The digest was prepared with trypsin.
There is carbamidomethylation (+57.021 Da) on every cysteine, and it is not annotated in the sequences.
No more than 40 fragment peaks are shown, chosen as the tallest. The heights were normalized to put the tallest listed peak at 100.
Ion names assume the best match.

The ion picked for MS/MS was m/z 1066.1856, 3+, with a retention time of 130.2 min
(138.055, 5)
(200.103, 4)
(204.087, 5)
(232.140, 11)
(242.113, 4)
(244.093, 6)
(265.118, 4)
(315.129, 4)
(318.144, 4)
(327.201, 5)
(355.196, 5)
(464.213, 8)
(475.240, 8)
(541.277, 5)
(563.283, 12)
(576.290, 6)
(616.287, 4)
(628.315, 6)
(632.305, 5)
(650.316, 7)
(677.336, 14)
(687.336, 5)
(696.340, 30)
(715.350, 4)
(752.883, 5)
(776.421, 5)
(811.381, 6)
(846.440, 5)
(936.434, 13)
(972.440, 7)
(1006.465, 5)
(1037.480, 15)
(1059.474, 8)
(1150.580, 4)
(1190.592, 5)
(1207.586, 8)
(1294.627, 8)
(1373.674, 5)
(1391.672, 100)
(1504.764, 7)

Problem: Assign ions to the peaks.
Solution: 232.140 = y2 +GR, 475.240 = y4 +GW, 576.290 = y5 +T, 677.336 = y6 +T, 936.434 = y8 +CV, 1037.480 = y9 +T, 1150.580 = y10 +L, 1207.586 = y11 +G, 1294.627 = y12 +S, 1391.672 = y13 +P, 696.340 = y13++, 1504.764 = y14 +L, 752.883 = y14++, 265.118 = b2 +YT, 464.213 = b4 +AQ, 563.283 = b5 +V, 650.316 = b6 +S, 846.440 = b8 +PV, 1006.465 = b9 +C, 1190.592 = b11 +LA, 1373.674 = y13-H2O, 687.336 = y13-H2O++, 318.144 = b3-H2O, 632.305 = b6-H2O, 200.103 = internal AQ, 242.113 = internal PSG, 244.093 = internal NE, 315.129 = internal NEA, 355.196 = internal LPSG, 541.277 = internal PVCLA, 628.315 = internal PVCLAS

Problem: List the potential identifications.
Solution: YTAQVSPVCLASTNEALPSGLTCVTTGWGR [0.99]

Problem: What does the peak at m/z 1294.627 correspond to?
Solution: m/z 1294.627 corresponds to y12, i.e. the last 12 residues (SGLTCVTTGWGR), charge 1+.